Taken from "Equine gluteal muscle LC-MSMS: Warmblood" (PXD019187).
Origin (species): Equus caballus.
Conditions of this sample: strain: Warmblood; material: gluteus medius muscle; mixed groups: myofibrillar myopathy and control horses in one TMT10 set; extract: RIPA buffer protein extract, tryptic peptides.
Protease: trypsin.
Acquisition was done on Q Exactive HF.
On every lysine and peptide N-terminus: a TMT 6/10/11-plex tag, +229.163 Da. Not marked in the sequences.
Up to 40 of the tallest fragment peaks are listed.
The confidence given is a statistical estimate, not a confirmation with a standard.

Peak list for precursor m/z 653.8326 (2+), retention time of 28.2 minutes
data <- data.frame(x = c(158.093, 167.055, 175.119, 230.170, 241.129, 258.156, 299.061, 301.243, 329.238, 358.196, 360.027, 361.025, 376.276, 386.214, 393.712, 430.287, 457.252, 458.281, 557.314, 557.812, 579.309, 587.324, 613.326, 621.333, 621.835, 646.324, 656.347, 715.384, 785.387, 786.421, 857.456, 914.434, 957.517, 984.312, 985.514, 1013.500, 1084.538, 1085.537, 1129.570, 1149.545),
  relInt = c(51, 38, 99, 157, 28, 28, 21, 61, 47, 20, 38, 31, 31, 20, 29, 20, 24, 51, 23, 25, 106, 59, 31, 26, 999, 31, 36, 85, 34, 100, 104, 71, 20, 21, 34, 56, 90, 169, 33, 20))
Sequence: VEEQAAQM[+15.9949]R (99%)
PTMs: oxidation on M8; Formula: C50[13C]4H92N15[15N]O19S; Calculated monoisotopic mass: 1305.6550 Da; Error: -3.3 ppm; Bond coverage: 8 of 8; From protein: Apolipoprotein E (APOE, F6VBP9); Protein positions: 247-255; Protein's organism: Equus caballus; Measured neutral mass: 1305.651 Da
Matched peaks: y1-17 at 158.09, y1 at 175.12, tag ion at 230.17, y2-64 at 258.16, a1 at 301.24, b1 at 329.24, y3-64 at 386.21, a2 at 430.29, y4-64 at 457.25, b2 at 458.28, b3 at 587.32, precursor-64^2 at 621.84, y6-64 at 656.35, b4 at 715.38, y7-64 at 785.39, b5 at 786.42, b6 at 857.46, y8-64 at 914.43, a7 at 957.52, b7 at 985.51